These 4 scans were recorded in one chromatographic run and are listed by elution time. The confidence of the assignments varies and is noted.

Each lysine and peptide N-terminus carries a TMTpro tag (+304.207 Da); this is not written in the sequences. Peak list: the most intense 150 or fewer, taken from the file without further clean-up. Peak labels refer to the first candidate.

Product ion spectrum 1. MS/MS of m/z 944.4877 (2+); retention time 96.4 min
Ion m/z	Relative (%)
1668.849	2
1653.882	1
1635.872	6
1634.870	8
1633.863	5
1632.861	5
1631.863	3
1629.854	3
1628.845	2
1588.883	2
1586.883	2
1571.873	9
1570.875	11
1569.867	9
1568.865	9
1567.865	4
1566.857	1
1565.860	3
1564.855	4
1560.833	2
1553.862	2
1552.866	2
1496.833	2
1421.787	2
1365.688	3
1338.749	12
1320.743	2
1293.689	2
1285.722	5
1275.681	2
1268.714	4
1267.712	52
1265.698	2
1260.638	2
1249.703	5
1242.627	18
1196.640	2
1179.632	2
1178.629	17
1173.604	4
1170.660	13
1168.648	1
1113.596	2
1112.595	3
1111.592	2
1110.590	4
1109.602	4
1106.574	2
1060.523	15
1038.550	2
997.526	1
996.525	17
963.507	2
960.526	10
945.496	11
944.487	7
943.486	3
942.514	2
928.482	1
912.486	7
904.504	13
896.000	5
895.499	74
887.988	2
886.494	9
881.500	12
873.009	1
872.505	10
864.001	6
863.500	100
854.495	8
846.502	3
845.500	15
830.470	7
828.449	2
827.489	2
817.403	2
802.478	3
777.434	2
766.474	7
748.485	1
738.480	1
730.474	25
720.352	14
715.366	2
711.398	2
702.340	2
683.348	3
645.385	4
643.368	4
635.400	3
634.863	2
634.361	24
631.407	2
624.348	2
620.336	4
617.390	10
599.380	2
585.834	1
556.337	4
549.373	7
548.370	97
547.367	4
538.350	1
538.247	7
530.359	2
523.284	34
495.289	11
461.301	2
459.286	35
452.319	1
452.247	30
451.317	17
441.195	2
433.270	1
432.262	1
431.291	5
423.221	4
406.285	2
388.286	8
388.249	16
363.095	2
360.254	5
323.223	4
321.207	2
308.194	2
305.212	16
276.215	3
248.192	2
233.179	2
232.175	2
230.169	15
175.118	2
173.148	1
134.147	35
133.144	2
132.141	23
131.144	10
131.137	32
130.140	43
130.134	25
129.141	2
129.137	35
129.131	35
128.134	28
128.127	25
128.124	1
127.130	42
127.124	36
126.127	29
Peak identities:
m/z 451.317: y1
m/z 548.370: y2
m/z 715.366: y3
m/z 828.449: y4
m/z 1365.688: y9
m/z 683.348: y9++
m/z 452.247: b1
m/z 523.284: b2
m/z 620.336: b3
m/z 830.470: b5
m/z 1060.523: b7
m/z 1173.604: b8
m/z 530.359: y2-H2O
m/z 617.390: y3-H3PO4
m/z 730.474: y4-H3PO4
m/z 845.500: y5-H3PO4
m/z 960.526: y6-H3PO4
m/z 1170.660: y8-H3PO4
m/z 585.834: y8-H3PO4++
m/z 1267.712: y9-H3PO4
m/z 634.361: y9-H3PO4++
m/z 1338.749: y10-H3PO4
m/z 459.286: b2-CH4SO
m/z 556.337: b3-CH4SO
m/z 766.474: b5-CH4SO
m/z 881.500: b6-CH4SO
m/z 996.525: b7-CH4SO
m/z 1109.602: b8-CH4SO
m/z 1242.627: b9-H3PO4
m/z 495.289: a2
m/z 802.478: a5
m/z 895.499: precursor-H3PO4++
m/z 912.486: precursor-CH4SO++
m/z 944.487: precursor++
m/z 308.194: internal-PPI
m/z 423.221: internal-PPID
m/z 441.195: internal-PIDD
m/z 538.247: internal-PPIDD
m/z 305.212: intact tag
m/z 126.127: reporter ion
m/z 127.124: reporter ion
m/z 127.130: reporter ion
m/z 128.124: reporter ion
m/z 128.127: reporter ion
m/z 128.134: reporter ion
m/z 129.131: reporter ion
m/z 129.137: reporter ion
m/z 129.141: reporter ion
m/z 130.134: reporter ion
m/z 130.140: reporter ion
m/z 131.137: reporter ion
m/z 131.144: reporter ion
m/z 132.141: reporter ion
m/z 133.144: reporter ion
m/z 134.147: reporter ion
m/z 452.319: y1 isotope
m/z 549.373: y2 isotope
m/z 634.863: y9-H3PO4++ isotope
m/z 846.502: y5-H3PO4 isotope
m/z 896.000: precursor-H3PO4++ isotope
m/z 997.526: b7-CH4SO isotope
m/z 1268.714: y9-H3PO4 isotope
Potential peptides:
1) M[+15.9949]APPIDDLS[+79.9663]PK 0.99
Formula: C68[13C]14H137N14[15N]4O27PS

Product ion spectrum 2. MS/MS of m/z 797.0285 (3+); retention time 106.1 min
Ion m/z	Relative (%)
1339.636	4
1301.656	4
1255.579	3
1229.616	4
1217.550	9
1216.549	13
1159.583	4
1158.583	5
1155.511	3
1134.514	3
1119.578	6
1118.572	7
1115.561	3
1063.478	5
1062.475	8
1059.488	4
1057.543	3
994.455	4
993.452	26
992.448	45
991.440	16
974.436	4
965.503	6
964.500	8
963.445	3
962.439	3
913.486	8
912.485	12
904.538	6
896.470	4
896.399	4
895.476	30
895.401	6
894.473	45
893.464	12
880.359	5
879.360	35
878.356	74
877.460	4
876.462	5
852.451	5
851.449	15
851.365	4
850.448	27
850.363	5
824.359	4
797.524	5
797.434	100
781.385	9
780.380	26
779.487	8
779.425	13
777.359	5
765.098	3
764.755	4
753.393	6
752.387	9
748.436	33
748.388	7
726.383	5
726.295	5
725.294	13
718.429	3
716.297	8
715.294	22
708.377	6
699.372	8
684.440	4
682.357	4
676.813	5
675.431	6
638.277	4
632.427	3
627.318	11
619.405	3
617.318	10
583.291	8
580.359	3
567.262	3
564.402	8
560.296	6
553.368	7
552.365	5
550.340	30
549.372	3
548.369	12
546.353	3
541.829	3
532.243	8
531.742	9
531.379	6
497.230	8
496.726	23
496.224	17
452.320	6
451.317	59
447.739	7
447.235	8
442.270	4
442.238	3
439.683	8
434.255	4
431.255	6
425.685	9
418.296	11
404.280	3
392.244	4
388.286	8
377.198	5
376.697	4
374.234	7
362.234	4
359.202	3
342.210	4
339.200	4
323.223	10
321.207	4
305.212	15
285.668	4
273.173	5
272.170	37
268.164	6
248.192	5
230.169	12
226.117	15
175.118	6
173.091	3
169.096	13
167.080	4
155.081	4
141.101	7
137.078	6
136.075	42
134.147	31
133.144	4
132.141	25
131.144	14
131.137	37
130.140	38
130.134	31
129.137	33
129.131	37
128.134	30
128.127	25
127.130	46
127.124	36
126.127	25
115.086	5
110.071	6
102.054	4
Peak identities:
m/z 175.118: y1
m/z 272.170: y2
m/z 359.202: y3
m/z 725.294: y6
m/z 824.359: y7
m/z 895.401: y8
m/z 992.448: y9
m/z 496.726: y9++
m/z 1155.511: y10
m/z 362.234: b1
m/z 715.294: b4
m/z 878.356: b5
m/z 991.440: b6
m/z 1062.475: b7
m/z 442.238: y4-H3PO4
m/z 627.318: y6-H3PO4
m/z 726.383: y7-H3PO4
m/z 894.473: y9-H3PO4
m/z 974.436: y9-H2O
m/z 1057.543: y10-H3PO4
m/z 1158.583: y11-H3PO4
m/z 1229.616: y12-H3PO4
m/z 431.255: b2-H3PO4
m/z 560.296: b3-H3PO4
m/z 617.318: b4-H3PO4
m/z 780.380: b5-H3PO4
m/z 893.464: b6-H3PO4
m/z 964.500: b7-H3PO4
m/z 1216.549: b9-H2O
m/z 850.363: a5
m/z 963.445: a6
m/z 141.101: internal-PA-CO
m/z 155.081: internal-AT-H2O
m/z 169.096: internal-PA
m/z 173.091: internal-AT
m/z 268.164: internal-PAV
m/z 102.054: imm E
m/z 136.075: imm Y
m/z 305.212: intact tag
m/z 126.127: reporter ion
m/z 127.124: reporter ion
m/z 127.130: reporter ion
m/z 128.127: reporter ion
m/z 128.134: reporter ion
m/z 129.131: reporter ion
m/z 129.137: reporter ion
m/z 130.134: reporter ion
m/z 130.140: reporter ion
m/z 131.137: reporter ion
m/z 131.144: reporter ion
m/z 132.141: reporter ion
m/z 133.144: reporter ion
m/z 134.147: reporter ion
m/z 137.078: imm Y isotope
m/z 273.173: y2 isotope
m/z 497.230: y9++ isotope
m/z 716.297: b4 isotope
m/z 726.295: y6 isotope
m/z 781.385: b5-H3PO4 isotope
m/z 851.365: a5 isotope
m/z 879.360: b5 isotope
m/z 880.359: b5 2nd isotope
m/z 895.476: y9-H3PO4 isotope
m/z 896.399: y8 isotope
m/z 965.503: b7-H3PO4 isotope
m/z 993.452: y9 isotope
m/z 994.455: y9 2nd isotope
m/z 1063.478: b7 isotope
m/z 1159.583: y11-H3PO4 isotope
m/z 1217.550: b9-H2O isotope
Potential peptides:
1) GS[+79.9663]EGYLAATYPAVGQT[+79.9663]SPR 0.50
2) GS[+79.9663]EGYLAATYPAVGQTS[+79.9663]PR 0.45

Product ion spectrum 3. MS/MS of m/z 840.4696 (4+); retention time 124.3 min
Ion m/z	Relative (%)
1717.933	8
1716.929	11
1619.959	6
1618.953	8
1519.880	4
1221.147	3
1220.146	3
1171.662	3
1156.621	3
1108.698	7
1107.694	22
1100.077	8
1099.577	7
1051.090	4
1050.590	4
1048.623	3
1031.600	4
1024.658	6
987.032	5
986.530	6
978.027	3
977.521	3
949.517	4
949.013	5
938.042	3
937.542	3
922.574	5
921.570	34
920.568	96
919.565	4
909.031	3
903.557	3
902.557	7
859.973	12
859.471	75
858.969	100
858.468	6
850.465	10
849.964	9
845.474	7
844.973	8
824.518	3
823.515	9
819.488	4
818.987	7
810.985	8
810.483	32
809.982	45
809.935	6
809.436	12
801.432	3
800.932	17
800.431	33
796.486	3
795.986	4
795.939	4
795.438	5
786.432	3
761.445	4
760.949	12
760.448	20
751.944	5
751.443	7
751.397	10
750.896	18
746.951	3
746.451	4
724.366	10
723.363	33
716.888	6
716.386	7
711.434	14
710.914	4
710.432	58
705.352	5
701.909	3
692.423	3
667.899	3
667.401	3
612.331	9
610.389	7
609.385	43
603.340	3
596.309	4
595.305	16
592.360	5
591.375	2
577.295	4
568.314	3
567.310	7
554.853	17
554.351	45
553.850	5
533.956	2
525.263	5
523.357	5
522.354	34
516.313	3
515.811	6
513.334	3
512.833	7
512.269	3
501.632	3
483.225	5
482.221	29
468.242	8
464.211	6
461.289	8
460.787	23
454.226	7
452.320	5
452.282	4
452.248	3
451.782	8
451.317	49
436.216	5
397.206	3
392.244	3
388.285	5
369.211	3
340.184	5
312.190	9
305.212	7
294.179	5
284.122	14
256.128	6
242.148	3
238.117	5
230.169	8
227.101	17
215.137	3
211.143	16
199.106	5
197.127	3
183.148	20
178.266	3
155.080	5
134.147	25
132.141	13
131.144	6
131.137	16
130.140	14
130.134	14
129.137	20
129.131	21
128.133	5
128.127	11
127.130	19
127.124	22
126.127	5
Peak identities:
m/z 451.317: y1
m/z 522.354: y2
m/z 609.385: y3
m/z 710.432: y4
m/z 823.515: y5
m/z 920.568: y6
m/z 460.787: y6++
m/z 1048.623: y7
m/z 392.244: b1
m/z 592.360: b3
m/z 1024.658: b4
m/z 512.833: b4++
m/z 603.340: b5++
m/z 716.386: b7++
m/z 809.436: b9++
m/z 1716.929: b10
m/z 858.969: b10++
m/z 986.530: b13++
m/z 1099.577: b15++
m/z 1220.146: b17++
m/z 591.375: y3-H2O
m/z 692.423: y4-H2O
m/z 902.557: y6-H2O
m/z 451.782: y6-H2O++
m/z 1031.600: y7-NH3
m/z 515.811: y7-H2O++
m/z 1107.694: b5-H3PO4
m/z 554.351: b5-H3PO4++
m/z 667.401: b7-H3PO4++
m/z 710.914: b8-H3PO4++
m/z 750.896: b8-H2O++
m/z 1519.880: b9-H3PO4
m/z 760.448: b9-H3PO4++
m/z 800.431: b9-H2O++
m/z 1618.953: b10-H3PO4
m/z 809.982: b10-H3PO4++
m/z 849.964: b10-H2O++
m/z 909.031: b12-H3PO4++
m/z 949.013: b12-H2O++
m/z 937.542: b13-H3PO4++
m/z 977.521: b13-H2O++
m/z 1050.590: b15-H3PO4++
m/z 155.080: internal-GP
m/z 183.148: internal-PL-CO
m/z 197.127: internal-VP
m/z 199.106: internal-PT
m/z 211.143: internal-PL
m/z 215.137: internal-LT
m/z 227.101: internal-PE
m/z 238.117: internal-PTG-H2O
m/z 242.148: internal-LQ
m/z 256.128: internal-PTG
m/z 284.122: internal-GPE
m/z 294.179: internal-PLT-H2O
m/z 312.190: internal-PLT
m/z 340.184: internal-PEL
m/z 397.206: internal-GPEL
m/z 452.282: internal-LQPL
m/z 468.242: internal-PELQ
m/z 482.221: internal-PTGPE
m/z 512.269: internal-PESVV
m/z 595.305: internal-PTGPEL
m/z 305.212: intact tag
m/z 126.127: reporter ion
m/z 127.124: reporter ion
m/z 127.130: reporter ion
m/z 128.127: reporter ion
m/z 128.133: reporter ion
m/z 129.131: reporter ion
m/z 129.137: reporter ion
m/z 130.134: reporter ion
m/z 130.140: reporter ion
m/z 131.137: reporter ion
m/z 131.144: reporter ion
m/z 132.141: reporter ion
m/z 134.147: reporter ion
m/z 461.289: y6++ isotope
m/z 483.225: internal-PTGPE isotope
m/z 513.334: b4++ isotope
m/z 516.313: y7-H2O++ isotope
m/z 523.357: y2 isotope
m/z 554.853: b5-H3PO4++ isotope
m/z 596.309: internal-PTGPEL isotope
m/z 610.389: y3 isotope
m/z 667.899: b7-H3PO4++ isotope
m/z 711.434: y4 isotope
m/z 716.888: b7++ isotope
m/z 751.397: b8-H2O++ isotope
m/z 760.949: b9-H3PO4++ isotope
m/z 761.445: b9-H3PO4++ 2nd isotope
m/z 800.932: b9-H2O++ isotope
m/z 801.432: b9-H2O++ 2nd isotope
m/z 809.935: b9++ isotope
m/z 810.483: b10-H3PO4++ isotope
m/z 810.985: b10-H3PO4++ 2nd isotope
m/z 824.518: y5 isotope
m/z 850.465: b10-H2O++ isotope
m/z 859.471: b10++ isotope
m/z 859.973: b10++ 2nd isotope
m/z 903.557: y6-H2O isotope
m/z 921.570: y6 isotope
m/z 922.574: y6 2nd isotope
m/z 938.042: b13-H3PO4++ isotope
m/z 949.517: b12-H2O++ isotope
m/z 978.027: b13-H2O++ isotope
m/z 987.032: b13++ isotope
m/z 1051.090: b15-H3PO4++ isotope
m/z 1100.077: b15++ isotope
m/z 1108.698: b5-H3PO4 isotope
m/z 1619.959: b10-H3PO4 isotope
m/z 1717.933: b10 isotope
Potential peptides:
1) SSIKT[+79.9663]PESVVPTGPELQPLTSAK 0.99
Formula: C128[13C]21H252N29[15N]6O48P

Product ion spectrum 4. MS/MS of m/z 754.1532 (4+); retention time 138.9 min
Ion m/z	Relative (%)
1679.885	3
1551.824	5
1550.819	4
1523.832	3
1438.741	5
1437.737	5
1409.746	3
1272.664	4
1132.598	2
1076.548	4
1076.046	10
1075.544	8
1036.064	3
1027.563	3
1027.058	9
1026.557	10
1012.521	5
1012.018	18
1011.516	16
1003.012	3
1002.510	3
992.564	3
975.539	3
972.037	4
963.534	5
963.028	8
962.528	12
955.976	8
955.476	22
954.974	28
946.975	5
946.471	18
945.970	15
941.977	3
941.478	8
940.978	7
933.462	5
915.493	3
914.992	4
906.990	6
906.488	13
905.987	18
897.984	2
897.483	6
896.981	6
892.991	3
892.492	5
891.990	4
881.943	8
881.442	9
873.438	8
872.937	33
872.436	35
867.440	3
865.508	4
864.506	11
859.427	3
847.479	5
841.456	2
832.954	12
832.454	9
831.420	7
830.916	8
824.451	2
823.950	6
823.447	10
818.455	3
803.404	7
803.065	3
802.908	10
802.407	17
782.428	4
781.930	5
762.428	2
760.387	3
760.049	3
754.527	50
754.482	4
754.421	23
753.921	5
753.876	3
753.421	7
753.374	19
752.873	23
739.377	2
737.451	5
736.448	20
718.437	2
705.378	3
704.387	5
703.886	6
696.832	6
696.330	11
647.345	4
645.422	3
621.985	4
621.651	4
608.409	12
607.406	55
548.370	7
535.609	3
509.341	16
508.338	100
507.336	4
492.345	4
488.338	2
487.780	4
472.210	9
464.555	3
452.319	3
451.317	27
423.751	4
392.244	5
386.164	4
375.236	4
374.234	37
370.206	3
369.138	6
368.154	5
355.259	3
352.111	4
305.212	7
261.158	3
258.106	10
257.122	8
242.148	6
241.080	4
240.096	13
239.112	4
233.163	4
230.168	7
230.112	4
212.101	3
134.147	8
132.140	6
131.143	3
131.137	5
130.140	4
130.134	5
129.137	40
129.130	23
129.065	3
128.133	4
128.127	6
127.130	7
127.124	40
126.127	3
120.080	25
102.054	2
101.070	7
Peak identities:
m/z 451.317: y1
m/z 508.338: y2
m/z 607.406: y3
m/z 736.448: y4
m/z 864.506: y5
m/z 992.564: y6
m/z 472.210: b1
m/z 696.330: b10++
m/z 802.407: b12++
m/z 830.916: b13++
m/z 881.442: b14++
m/z 954.974: b15++
m/z 1011.516: b16++
m/z 1075.544: b17++
m/z 718.437: y4-H2O
m/z 847.479: y5-NH3
m/z 423.751: y5-H2O++
m/z 975.539: y6-NH3
m/z 487.780: y6-H2O++
m/z 647.345: b10-H3PO4++
m/z 703.886: b11-H3PO4++
m/z 781.930: b13-H3PO4++
m/z 832.454: b14-H3PO4++
m/z 872.436: b14-H2O++
m/z 905.987: b15-H3PO4++
m/z 945.970: b15-H2O++
m/z 962.528: b16-H3PO4++
m/z 1002.510: b16-H2O++
m/z 1003.012: b16-NH3++
m/z 1026.557: b17-H3PO4++
m/z 230.112: internal-QE-CO
m/z 233.163: internal-FI-CO
m/z 240.096: internal-QE-H2O
m/z 242.148: internal-IQ
m/z 257.122: internal-QQ
m/z 258.106: internal-QE
m/z 261.158: internal-FI
m/z 368.154: internal-QQE-H2O
m/z 370.206: internal-IQQ
m/z 386.164: internal-QQE
m/z 101.070: imm Q
m/z 102.054: imm E
m/z 120.080: imm F
m/z 305.212: intact tag
m/z 126.127: reporter ion
m/z 127.124: reporter ion
m/z 127.130: reporter ion
m/z 128.127: reporter ion
m/z 128.133: reporter ion
m/z 129.130: reporter ion
m/z 129.137: reporter ion
m/z 130.134: reporter ion
m/z 130.140: reporter ion
m/z 131.137: reporter ion
m/z 131.143: reporter ion
m/z 132.140: reporter ion
m/z 134.147: reporter ion
m/z 452.319: y1 isotope
m/z 509.341: y2 isotope
m/z 608.409: y3 isotope
m/z 696.832: b10++ isotope
m/z 704.387: b11-H3PO4++ isotope
m/z 737.451: y4 isotope
m/z 782.428: b13-H3PO4++ isotope
m/z 802.908: b12++ isotope
m/z 803.404: b12++ 2nd isotope
m/z 831.420: b13++ isotope
m/z 832.954: b14-H3PO4++ isotope
m/z 865.508: y5 isotope
m/z 872.937: b14-H2O++ isotope
m/z 873.438: b14-H2O++ 2nd isotope
m/z 881.943: b14++ isotope
m/z 906.488: b15-H3PO4++ isotope
m/z 906.990: b15-H3PO4++ 2nd isotope
m/z 946.471: b15-H2O++ isotope
m/z 946.975: b15-H2O++ 2nd isotope
m/z 955.476: b15++ isotope
m/z 955.976: b15++ 2nd isotope
m/z 963.028: b16-H3PO4++ isotope
m/z 963.534: b16-H3PO4++ 2nd isotope
m/z 1012.018: b16++ isotope
m/z 1012.521: b16++ 2nd isotope
m/z 1027.058: b17-H3PO4++ isotope
m/z 1027.563: b17-H3PO4++ 2nd isotope
m/z 1076.046: b17++ isotope
m/z 1076.548: b17++ 2nd isotope
Potential peptides:
1) S[+79.9663]PPGSARPQELVGTFIQQEVGK 0.90
2) SPPGS[+79.9663]ARPQELVGTFIQQEVGK 0.05
Formula: C118[13C]14H216N31[15N]4O42P

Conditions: Experimental condition: fraction: 5. Enzymatic digestion was performed using trypsin. Spectra were acquired by HCD fragmentation.